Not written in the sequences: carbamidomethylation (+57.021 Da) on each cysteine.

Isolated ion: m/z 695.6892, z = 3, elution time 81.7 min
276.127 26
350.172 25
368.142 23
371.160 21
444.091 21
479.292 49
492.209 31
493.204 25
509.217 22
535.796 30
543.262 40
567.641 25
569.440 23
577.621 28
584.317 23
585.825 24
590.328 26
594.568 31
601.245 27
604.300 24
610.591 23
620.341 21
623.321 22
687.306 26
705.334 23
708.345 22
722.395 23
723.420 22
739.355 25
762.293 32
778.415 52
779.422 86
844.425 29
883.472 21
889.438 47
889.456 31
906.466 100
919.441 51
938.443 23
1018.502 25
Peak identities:
479.292,y4
778.415,y7 +GQN
906.466,y8 +Q
492.209,b5
919.441,b10
889.456,y8-NH3
844.425,b9-H2O
First choice: (-18.01)-EPAPDSGLLGLFQGQNPLLH
Confidence: 0.35
Runners-up: none found

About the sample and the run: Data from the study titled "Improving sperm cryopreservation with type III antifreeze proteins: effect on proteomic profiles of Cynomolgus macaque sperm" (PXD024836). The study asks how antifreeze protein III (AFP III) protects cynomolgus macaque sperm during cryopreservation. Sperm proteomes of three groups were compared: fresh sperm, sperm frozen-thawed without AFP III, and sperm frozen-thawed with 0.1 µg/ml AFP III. The sample: organism: Macaca fascicularis; material: sperm. Protein cleavage by trypsin. The mass spectrometer was timsTOF Pro.